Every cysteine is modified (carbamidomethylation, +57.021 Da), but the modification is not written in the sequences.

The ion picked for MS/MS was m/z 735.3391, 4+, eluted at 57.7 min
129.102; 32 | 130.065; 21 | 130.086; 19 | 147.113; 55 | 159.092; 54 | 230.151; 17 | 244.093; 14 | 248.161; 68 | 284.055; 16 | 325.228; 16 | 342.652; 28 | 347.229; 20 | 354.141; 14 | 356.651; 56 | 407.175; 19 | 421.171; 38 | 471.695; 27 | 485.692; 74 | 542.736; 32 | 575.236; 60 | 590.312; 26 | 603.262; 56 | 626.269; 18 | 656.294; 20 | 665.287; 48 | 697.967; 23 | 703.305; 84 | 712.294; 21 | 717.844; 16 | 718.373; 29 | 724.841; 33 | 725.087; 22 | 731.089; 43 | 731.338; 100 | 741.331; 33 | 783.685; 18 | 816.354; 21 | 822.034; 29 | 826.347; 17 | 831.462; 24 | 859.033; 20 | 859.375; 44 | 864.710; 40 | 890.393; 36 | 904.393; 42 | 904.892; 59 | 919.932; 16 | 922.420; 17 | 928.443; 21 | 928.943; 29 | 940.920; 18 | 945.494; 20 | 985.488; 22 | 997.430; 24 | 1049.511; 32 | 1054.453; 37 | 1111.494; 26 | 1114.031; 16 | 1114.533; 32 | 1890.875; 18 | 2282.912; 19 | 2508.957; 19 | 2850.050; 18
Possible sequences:
  [Carbamyl]-CRSQHEELCHRDGVWNLQNEVTK, likely
Measured neutral mass: 2937.327 Da
Peaks accounted for:
129.102; 32 = y1-H2O+ | 130.065; 21 = ? | 130.086; 19 = y1-NH3+ | 147.113; 55 = y1+ | 159.092; 54 = immonium W | 230.151; 17 = y2-H2O+ | 244.093; 14 = NE internal | 248.161; 68 = y2+ | 284.055; 16 = ? | 325.228; 16 = ? | 342.652; 28 = ? | 347.229; 20 = y3+ | 354.141; 14 = ? | 356.651; 56 = b5++ | 407.175; 19 = ? | 421.171; 38 = b6++ | 471.695; 27 = ? | 485.692; 74 = b7++ | 542.736; 32 = ? | 575.236; 60 = b4+ | 590.312; 26 = y5+ | 603.262; 56 = b14+++ | 626.269; 18 = ? | 656.294; 20 = ? | 665.287; 48 = b15+++ | 697.967; 23 = ? | 703.305; 84 = b16+++ | 712.294; 21 = b5+ | 717.844; 16 = ? | 718.373; 29 = y6+ | 724.841; 33 = ? | 725.087; 22 = ? | 731.089; 43 = precursor-NH3++++ | 731.338; 100 = precursor-NH3++++ isotope | 741.331; 33 = ? | 783.685; 18 = b18+++ | 816.354; 21 = ? | 822.034; 29 = ? | 826.347; 17 = b12++ | 831.462; 24 = y7+ | 859.033; 20 = ? | 859.375; 44 = ? | 864.710; 40 = b20+++ | 890.393; 36 = ? | 904.393; 42 = b14++ | 904.892; 59 = b14++ isotope | 919.932; 16 = y15-NH3++ | 922.420; 17 = ? | 928.443; 21 = y15++ | 928.943; 29 = y15++ isotope | 940.920; 18 = ? | 945.494; 20 = y8+ | 985.488; 22 = ? | 997.430; 24 = b15++ | 1049.511; 32 = y17++ | 1054.453; 37 = b16++ | 1111.494; 26 = ? | 1114.031; 16 = y18++ | 1114.533; 32 = y18++ isotope | 1890.875; 18 = ? | 2282.912; 19 = ? | 2508.957; 19 = ? | 2850.050; 18 = ?

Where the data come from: The origin of the sample is Trichoplusia ni. Conditions of this sample: strain: High Five cells; material: purified recombinant human UBR4/KCMF1/CALM1 complex with copurified insect proteins; extract: HisTrap affinity and size-exclusion purification. The protein sample was treated with trypsin for digestion. Fragment spectra were generated by HCD and measured on Orbitrap Exploris 480.